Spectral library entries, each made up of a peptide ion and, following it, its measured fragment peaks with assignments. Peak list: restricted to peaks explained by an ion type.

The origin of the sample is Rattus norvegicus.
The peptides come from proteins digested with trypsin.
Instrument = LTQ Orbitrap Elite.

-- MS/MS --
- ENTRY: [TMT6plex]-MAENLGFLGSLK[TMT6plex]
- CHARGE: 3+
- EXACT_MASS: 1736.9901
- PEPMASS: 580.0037
#mz|height|label
102.055|0.085|immonium E
120.081|1.000|immonium F
230.170|0.507|whole tag
376.276|0.653|y1
432.246|0.138|b2
489.362|0.153|y2
576.394|0.133|y3
633.412|0.645|y4
675.331|0.572|b4
788.428|0.171|b5
845.438|0.734|b6
Estimated confidence: 0.99